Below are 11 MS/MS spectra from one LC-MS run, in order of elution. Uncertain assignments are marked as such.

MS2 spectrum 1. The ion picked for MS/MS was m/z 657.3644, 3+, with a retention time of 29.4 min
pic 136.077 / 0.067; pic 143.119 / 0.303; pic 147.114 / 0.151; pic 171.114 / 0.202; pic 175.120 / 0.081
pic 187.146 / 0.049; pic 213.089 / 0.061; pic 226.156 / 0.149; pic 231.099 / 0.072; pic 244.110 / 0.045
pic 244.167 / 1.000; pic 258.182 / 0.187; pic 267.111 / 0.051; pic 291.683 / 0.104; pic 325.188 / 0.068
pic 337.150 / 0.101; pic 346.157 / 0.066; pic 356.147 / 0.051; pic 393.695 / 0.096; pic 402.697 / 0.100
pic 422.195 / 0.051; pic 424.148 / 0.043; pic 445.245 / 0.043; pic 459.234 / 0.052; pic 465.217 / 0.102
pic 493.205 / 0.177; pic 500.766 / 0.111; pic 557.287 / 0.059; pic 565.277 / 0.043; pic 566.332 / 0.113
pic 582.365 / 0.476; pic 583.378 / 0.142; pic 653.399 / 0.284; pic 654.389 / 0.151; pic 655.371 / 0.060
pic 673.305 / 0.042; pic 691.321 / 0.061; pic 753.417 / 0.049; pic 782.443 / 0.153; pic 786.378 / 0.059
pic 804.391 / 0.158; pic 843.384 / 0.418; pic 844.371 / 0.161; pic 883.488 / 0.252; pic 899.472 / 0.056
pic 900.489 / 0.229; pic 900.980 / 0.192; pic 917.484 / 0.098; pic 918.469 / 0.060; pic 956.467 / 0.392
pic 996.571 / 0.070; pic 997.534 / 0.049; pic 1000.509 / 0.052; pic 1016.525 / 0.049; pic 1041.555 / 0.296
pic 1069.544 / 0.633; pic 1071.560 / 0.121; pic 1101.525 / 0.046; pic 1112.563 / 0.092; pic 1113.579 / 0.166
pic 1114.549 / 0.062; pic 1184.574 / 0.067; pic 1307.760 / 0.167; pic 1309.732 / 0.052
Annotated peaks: none made
Best hit: no confident match
Measured neutral mass: 1969.071 Da

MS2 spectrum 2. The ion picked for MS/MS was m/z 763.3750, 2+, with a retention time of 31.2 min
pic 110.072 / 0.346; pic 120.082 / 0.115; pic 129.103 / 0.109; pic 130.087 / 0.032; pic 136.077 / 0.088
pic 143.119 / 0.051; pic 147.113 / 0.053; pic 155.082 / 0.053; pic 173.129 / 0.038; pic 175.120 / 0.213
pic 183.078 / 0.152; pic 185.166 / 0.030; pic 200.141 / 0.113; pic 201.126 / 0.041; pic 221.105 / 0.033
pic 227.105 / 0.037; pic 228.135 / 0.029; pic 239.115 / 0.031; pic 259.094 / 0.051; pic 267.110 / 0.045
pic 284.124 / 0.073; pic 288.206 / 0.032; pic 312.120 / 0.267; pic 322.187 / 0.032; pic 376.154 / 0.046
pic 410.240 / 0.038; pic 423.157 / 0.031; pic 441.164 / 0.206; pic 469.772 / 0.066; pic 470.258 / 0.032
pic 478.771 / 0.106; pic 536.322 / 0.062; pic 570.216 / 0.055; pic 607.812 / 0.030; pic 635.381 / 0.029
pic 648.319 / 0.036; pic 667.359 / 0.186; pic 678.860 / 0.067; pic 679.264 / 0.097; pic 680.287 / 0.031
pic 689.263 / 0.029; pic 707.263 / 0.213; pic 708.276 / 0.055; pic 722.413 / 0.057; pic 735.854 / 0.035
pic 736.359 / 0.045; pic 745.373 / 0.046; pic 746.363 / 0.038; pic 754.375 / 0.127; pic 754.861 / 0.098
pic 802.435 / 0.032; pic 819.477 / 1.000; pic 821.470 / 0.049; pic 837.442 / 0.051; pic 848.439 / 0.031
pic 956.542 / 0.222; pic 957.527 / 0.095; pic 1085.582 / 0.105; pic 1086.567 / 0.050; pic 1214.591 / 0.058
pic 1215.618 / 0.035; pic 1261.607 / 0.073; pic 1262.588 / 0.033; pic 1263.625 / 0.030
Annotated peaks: 110.072 (imm. H); 120.082 (imm. F); 155.082 (a2); 173.129 (internal VT-CO); 175.120 (y1); 183.078 (b2); 201.126 (internal VT); 227.105 (internal PE); 239.115 (internal EH-CO); 259.094 (internal EE); 267.110 (internal EH); 284.124 (a3); 312.120 (b3); 322.187 (y2); 410.240 (y7²⁺); 423.157 (b4-H2O); 441.164 (b4); 469.772 (y8-H2O²⁺); 470.258 (y8-NH3²⁺); 478.771 (y8²⁺); 536.322 (y4); 607.812 (y10²⁺); 635.381 (y5); 689.263 (b6-H2O); 707.263 (b6); 722.413 (y6); 754.375 (p-H2O²⁺); 754.861 (p-NH3²⁺); 802.435 (y7-NH3); 819.477 (y7); 956.542 (y8); 1085.582 (y9)
Best hit: [Formyl]-GPEEEHPSVTLFR, probability 0.85
Modifications: formylation on the N-terminus | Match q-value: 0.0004 | Measured neutral mass: 1524.735 Da

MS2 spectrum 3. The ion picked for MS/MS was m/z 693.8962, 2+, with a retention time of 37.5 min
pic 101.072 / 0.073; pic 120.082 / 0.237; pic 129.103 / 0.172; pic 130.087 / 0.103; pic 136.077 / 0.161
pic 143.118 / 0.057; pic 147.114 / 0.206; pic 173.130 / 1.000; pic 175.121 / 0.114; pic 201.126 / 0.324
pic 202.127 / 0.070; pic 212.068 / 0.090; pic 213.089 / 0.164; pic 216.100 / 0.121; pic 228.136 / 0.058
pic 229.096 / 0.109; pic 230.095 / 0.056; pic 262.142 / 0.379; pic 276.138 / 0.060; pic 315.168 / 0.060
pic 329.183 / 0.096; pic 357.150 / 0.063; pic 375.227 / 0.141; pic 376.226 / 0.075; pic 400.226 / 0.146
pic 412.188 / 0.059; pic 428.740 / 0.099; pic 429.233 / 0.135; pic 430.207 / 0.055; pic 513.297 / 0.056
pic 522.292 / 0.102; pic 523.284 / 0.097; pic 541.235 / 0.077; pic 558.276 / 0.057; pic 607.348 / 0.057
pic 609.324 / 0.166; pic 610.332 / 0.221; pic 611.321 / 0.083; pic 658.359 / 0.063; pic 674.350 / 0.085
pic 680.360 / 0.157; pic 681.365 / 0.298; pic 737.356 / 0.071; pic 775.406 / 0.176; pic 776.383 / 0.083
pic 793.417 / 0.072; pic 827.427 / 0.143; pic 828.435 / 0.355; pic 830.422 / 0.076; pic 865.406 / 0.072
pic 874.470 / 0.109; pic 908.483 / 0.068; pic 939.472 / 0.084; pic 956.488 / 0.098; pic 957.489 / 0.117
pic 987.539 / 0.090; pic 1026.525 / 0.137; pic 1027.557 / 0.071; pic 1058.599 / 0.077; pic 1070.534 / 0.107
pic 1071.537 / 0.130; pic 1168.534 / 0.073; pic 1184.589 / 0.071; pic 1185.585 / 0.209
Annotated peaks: 175.121 (y1); 216.100 (b2); 329.183 (b3); 400.226 (b4); 428.740 (y10-H2O²⁺); 429.233 (y10-NH3²⁺); 513.297 (b5); 674.350 (y8); 775.406 (y9); 874.470 (y10); 987.539 (y11); 1058.599 (y12)
Best hit: [Carbamidomethyl]-SALALVTGAGSGIGR, probability 0.70
Measured neutral mass: 1385.778 Da

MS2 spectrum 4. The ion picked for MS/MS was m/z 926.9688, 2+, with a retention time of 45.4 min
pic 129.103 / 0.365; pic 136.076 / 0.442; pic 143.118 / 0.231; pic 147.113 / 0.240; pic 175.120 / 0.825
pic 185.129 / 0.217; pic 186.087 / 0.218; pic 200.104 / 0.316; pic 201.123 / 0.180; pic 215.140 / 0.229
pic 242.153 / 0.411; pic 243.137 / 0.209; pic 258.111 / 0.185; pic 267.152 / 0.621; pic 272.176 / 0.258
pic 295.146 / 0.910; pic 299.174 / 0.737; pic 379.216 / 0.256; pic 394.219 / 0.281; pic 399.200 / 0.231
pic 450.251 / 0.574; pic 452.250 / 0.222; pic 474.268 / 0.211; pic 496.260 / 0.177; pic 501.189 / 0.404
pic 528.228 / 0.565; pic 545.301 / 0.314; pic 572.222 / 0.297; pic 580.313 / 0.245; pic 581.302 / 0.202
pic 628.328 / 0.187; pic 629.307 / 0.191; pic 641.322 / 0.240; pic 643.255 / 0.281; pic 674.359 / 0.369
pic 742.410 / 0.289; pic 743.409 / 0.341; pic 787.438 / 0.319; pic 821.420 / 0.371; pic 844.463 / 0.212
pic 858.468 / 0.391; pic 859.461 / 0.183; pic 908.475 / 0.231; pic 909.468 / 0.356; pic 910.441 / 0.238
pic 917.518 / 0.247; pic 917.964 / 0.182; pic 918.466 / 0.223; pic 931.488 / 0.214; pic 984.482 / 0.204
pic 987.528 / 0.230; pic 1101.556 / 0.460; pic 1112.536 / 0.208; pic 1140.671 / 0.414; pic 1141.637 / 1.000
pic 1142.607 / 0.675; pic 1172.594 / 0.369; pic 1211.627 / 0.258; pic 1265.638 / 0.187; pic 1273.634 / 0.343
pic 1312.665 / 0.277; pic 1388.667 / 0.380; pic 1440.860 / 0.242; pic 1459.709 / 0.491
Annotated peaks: 175.120 (y1); 267.152 (a2); 295.146 (b2); 394.219 (b3); 474.268 (y3); 545.301 (y4); 628.328 (y11-H2O²⁺); 674.359 (y5); 787.438 (y6); 858.468 (y7); 917.964 (p-H2O²⁺); 918.466 (p-H2O²⁺ M+1); 987.528 (y8); 1101.556 (y9); 1172.594 (y10); 1273.634 (y11); 1388.667 (y12); 1459.709 (y13)
Best hit: FFVADTANEALEAAK[Succinyl]R, probability 0.90
Modifications: succinylation on K15 | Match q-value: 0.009 | Measured neutral mass: 1851.923 Da

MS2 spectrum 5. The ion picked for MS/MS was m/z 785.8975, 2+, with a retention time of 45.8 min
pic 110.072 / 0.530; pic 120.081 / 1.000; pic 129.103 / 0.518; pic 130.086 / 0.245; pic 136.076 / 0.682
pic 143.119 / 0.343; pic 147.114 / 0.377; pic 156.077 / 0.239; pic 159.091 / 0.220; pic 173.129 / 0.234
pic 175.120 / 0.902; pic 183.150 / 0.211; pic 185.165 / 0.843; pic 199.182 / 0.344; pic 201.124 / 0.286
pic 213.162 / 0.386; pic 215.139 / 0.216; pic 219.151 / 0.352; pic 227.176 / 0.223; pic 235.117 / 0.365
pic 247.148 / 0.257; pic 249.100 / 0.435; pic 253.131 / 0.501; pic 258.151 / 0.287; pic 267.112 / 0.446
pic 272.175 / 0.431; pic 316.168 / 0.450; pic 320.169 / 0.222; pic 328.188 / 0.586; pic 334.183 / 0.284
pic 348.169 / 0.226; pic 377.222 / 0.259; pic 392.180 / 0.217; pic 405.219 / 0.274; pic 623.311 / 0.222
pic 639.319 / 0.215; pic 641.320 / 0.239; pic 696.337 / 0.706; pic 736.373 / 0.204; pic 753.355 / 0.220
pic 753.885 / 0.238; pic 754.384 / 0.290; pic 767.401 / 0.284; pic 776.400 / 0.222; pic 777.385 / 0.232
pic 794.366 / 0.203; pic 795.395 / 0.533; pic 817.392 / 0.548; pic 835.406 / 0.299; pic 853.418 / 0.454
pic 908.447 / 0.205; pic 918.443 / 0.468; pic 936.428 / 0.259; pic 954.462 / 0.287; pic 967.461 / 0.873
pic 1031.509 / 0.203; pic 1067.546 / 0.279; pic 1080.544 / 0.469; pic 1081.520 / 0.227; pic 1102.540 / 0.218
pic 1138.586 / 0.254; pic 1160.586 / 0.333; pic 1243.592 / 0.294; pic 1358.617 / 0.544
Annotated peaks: 120.081 (imm. F); 136.076 (imm. Y); 175.120 (y1); 185.165 (a2); 213.162 (b2); 328.188 (b3); 377.222 (y3); 639.319 (y5); 696.337 (y6); 776.400 (b6); 777.385 (p-NH3²⁺); 795.395 (y7); 967.461 (y8); 1080.544 (y9); 1243.592 (y10); 1358.617 (y11)
Best hit: LVDYLD[Carbamidomethyl]VGFDTTR, probability 0.75
Measured neutral mass: 1569.780 Da

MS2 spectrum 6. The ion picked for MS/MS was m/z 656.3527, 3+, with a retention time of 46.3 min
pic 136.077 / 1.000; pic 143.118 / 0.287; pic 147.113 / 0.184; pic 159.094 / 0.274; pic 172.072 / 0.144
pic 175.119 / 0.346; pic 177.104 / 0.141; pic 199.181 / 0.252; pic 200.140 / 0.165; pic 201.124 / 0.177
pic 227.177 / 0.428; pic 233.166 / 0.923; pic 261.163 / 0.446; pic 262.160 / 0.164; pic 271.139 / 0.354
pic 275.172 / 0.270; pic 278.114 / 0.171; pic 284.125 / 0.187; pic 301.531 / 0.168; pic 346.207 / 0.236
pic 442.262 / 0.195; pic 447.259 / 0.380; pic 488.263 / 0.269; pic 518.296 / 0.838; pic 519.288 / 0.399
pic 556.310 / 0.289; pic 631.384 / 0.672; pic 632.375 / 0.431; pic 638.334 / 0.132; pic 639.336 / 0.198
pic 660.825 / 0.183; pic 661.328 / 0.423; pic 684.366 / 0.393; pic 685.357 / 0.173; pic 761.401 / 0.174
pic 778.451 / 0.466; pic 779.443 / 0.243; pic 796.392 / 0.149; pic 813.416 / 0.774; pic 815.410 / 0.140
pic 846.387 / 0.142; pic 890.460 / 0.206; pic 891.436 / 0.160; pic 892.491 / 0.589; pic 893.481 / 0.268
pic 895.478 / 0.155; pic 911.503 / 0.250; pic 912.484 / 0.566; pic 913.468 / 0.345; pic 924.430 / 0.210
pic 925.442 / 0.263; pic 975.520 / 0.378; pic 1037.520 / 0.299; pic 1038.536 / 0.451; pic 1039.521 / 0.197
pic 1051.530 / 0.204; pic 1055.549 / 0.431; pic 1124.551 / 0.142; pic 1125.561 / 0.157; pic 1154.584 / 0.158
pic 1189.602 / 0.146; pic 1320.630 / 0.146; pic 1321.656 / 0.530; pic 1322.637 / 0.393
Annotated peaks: none made
Best hit: no reliable match
Measured neutral mass: 1966.036 Da

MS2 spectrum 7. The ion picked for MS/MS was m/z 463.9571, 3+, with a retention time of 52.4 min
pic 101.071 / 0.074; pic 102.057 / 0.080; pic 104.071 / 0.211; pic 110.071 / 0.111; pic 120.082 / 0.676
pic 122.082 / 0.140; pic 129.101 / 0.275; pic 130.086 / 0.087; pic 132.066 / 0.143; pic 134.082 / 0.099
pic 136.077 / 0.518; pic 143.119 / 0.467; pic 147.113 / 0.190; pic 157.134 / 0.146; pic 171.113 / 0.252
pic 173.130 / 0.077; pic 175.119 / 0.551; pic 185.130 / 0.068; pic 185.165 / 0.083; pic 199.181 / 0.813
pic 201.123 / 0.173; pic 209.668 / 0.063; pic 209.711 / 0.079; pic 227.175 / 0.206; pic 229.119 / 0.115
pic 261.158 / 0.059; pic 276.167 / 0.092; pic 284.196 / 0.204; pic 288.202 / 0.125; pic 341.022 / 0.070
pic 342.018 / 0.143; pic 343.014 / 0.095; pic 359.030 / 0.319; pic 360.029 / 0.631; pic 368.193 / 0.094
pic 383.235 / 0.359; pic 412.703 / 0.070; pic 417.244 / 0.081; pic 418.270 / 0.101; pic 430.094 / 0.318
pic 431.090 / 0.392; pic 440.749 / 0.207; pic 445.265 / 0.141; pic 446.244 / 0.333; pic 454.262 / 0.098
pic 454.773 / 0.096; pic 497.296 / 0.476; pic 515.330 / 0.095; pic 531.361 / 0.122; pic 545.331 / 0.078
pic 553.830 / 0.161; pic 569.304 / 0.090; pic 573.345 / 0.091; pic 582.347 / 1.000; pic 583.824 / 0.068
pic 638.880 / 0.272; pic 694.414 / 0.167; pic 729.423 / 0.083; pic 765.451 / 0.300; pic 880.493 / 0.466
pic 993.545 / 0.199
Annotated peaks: 136.077 (imm. Y); 143.119 (internal LG-CO); 171.113 (internal LG); 175.119 (y1); 199.181 (a2); 201.123 (internal LD-CO); 227.175 (b2); 229.119 (internal LD); 276.167 (y2); 284.196 (b3); 383.235 (y6²⁺); 418.270 (y3); 440.749 (y7²⁺); 497.296 (y8²⁺); 531.361 (y4); 553.830 (y9²⁺); 573.345 (y10-H2O²⁺); 582.347 (y10²⁺); 638.880 (y11²⁺); 694.414 (y5); 765.451 (y6); 880.493 (y7)
Best hit: ILGLLDAYLK[Methyl]TR, probability 0.90
Modifications: methylation on K10 | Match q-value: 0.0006 | Measured neutral mass: 1388.849 Da

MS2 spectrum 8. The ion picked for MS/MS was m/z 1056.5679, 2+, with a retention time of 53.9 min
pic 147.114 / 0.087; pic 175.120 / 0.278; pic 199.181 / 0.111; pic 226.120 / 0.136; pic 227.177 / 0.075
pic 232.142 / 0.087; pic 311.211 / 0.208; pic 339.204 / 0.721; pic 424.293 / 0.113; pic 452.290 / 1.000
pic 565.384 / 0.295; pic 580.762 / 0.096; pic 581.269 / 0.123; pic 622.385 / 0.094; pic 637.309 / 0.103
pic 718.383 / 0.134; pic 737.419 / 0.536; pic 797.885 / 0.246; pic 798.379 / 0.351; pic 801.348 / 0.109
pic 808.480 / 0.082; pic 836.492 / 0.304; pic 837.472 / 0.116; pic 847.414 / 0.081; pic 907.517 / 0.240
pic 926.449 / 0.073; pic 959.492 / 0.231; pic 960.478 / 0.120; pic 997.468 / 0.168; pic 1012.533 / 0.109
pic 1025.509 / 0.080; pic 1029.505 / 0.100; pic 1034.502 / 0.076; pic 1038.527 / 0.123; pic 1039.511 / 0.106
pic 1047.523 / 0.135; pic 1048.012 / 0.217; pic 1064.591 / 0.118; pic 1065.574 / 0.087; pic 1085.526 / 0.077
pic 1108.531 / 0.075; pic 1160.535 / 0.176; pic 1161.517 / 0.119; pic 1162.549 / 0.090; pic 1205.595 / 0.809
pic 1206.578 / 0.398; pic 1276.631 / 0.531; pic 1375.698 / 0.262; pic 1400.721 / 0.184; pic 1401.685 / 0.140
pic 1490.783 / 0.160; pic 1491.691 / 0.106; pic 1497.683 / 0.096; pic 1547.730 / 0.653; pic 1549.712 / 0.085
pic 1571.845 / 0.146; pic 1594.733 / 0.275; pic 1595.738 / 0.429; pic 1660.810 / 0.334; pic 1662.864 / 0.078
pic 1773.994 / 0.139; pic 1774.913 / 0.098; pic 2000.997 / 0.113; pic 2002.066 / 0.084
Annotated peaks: none made
Best hit: unidentified
Measured neutral mass: 2111.121 Da

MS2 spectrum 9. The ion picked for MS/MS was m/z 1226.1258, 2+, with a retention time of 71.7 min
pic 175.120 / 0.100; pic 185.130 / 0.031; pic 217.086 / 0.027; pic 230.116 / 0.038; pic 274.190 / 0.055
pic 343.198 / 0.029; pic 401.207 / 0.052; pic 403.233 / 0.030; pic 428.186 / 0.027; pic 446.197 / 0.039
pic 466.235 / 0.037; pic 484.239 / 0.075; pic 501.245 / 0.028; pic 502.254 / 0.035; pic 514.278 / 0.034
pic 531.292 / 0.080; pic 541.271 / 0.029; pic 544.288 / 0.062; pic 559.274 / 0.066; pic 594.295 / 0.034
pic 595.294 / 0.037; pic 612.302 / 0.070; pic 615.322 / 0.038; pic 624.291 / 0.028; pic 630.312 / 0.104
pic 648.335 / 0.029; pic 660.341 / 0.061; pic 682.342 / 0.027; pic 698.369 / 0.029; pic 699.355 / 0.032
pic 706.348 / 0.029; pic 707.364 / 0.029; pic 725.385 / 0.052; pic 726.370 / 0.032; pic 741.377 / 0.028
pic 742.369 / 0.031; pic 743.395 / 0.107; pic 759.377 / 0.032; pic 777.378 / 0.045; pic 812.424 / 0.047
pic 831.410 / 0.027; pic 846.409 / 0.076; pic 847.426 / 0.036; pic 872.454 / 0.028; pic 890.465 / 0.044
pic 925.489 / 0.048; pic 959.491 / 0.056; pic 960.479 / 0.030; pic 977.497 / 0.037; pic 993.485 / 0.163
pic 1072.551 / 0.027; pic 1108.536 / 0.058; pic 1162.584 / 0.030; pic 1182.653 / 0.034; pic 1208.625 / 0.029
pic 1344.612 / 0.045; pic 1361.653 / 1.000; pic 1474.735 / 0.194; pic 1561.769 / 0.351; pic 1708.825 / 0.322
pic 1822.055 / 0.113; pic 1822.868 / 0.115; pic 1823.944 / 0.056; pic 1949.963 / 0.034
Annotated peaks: 175.120 (y1); 185.130 (b2); 230.116 (internal TQ); 274.190 (y2); 343.198 (internal TQL); 401.207 (b4); 403.233 (y3); 484.239 (b5-H2O); 502.254 (b5); 531.292 (y4); 612.302 (b6-H2O); 630.312 (b6); 660.341 (y5); 725.385 (b7-H2O); 726.370 (b7-NH3); 743.395 (b7); 846.409 (y6); 872.454 (b8-H2O); 890.465 (b8); 959.491 (b9-H2O); 960.479 (b9-NH3); 977.497 (b9); 993.485 (y7); 1344.612 (y10-NH3); 1361.653 (y10); 1474.735 (y11); 1561.769 (y12); 1708.825 (y13); 1949.963 (y15)
Best hit: AIDTTQLFSLPK[Formyl]DFWEQEVR, probability 0.90
Modifications: formylation on K12 | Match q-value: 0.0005 | Measured neutral mass: 2450.237 Da

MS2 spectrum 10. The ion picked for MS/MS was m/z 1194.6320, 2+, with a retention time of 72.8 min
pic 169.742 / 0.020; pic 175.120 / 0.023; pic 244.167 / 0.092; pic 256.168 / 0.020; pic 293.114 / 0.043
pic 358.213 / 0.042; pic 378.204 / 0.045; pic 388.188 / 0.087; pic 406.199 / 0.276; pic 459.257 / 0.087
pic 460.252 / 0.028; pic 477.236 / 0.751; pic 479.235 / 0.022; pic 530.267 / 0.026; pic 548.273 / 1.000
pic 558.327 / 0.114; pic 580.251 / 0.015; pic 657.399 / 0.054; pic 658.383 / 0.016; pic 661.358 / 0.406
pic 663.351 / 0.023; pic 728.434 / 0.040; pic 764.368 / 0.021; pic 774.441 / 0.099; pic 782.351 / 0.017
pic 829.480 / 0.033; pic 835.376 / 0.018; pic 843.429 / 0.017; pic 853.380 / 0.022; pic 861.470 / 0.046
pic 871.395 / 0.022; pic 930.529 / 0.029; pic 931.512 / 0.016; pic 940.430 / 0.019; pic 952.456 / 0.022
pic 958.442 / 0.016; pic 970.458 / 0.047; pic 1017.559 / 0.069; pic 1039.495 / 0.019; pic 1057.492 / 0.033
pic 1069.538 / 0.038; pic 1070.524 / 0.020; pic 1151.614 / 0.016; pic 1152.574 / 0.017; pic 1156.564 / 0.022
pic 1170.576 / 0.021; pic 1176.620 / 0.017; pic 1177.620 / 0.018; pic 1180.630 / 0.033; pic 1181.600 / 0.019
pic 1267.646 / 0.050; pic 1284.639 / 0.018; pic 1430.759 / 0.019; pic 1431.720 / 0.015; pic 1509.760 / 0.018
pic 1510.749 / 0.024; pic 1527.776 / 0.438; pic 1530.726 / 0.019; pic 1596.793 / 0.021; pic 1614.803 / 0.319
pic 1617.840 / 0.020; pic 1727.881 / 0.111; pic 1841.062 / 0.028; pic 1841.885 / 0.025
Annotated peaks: 244.167 (y2); 256.168 (internal IAA); 293.114 (b2); 358.213 (y3); 378.204 (a3); 388.188 (b3-H2O); 406.199 (b3); 459.257 (y4); 477.236 (b4); 530.267 (b5-H2O); 548.273 (b5); 558.327 (y5); 657.399 (y6); 661.358 (b6); 728.434 (y7); 774.441 (b7); 829.480 (y8); 861.470 (b8); 930.529 (y9); 1017.559 (y10); 1180.630 (y11); 1267.646 (y12); 1509.760 (y14-H2O); 1510.749 (y14-NH3); 1527.776 (y14); 1596.793 (y15-H2O); 1614.803 (y15); 1727.881 (y16)
Best hit: [Formyl]-YTIAALLSPYSYSTTAVVTNPK, probability 0.90
Modifications: formylation on the N-terminus | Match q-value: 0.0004 | Measured neutral mass: 2387.249 Da

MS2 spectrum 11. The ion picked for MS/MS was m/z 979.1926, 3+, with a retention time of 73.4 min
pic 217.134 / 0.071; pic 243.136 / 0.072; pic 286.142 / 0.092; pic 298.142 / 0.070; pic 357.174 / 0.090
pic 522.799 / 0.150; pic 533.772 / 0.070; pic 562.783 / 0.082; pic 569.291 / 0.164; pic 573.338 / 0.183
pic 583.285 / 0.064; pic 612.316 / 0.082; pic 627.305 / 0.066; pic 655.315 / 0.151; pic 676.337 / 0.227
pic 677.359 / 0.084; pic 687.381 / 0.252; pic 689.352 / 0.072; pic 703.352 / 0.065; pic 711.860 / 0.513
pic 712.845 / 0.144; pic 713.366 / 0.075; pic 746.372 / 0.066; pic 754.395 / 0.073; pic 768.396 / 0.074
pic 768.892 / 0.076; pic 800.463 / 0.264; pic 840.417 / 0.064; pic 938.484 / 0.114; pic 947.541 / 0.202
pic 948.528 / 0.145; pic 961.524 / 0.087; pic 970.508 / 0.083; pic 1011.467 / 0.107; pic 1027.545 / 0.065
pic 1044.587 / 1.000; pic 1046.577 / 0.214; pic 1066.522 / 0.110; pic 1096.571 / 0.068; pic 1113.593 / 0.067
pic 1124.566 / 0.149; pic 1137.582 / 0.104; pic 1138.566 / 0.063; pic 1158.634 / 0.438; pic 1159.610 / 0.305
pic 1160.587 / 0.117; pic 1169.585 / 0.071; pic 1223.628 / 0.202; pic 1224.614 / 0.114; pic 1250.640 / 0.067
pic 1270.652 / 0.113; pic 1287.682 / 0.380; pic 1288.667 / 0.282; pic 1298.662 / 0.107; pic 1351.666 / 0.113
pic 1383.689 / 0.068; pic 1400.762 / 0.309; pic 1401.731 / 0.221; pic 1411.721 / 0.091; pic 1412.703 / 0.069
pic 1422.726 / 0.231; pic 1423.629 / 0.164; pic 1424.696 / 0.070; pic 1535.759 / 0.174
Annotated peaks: 243.136 (internal IE); 286.142 (b3); 298.142 (internal PAE); 522.799 (y9²⁺); 562.783 (b10²⁺); 573.338 (y5); 583.285 (b6); 612.316 (b11²⁺); 676.337 (b12²⁺); 687.381 (y6); 703.352 (b13-NH3²⁺); 711.860 (b13²⁺); 768.396 (b14²⁺); 768.892 (b14²⁺ M+1); 800.463 (y7); 947.541 (y8); 1011.467 (b9); 1027.545 (y9-NH3); 1044.587 (y9); 1124.566 (b10); 1158.634 (y10); 1223.628 (b11); 1270.652 (y11-NH3); 1287.682 (y11); 1351.666 (b12); 1400.762 (y12); 1411.721 (y25²⁺); 1422.726 (b13); 1535.759 (b14)
Best hit: LGDPAEYAH[Carbamidomethyl]LVQAIIENPFLNGEVIR, probability 0.70
Measured neutral mass: 2934.556 Da

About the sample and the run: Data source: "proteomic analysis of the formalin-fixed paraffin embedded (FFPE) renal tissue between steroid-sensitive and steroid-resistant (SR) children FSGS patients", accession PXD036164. Sample organism: Homo sapiens. The sample: material: kidney biopsy, formalin-fixed paraffin-embedded; clinical group: focal segmental glomerulosclerosis (children). The protease here was trypsin. Instrument used: Q Exactive HF. Fragmentation used: HCD.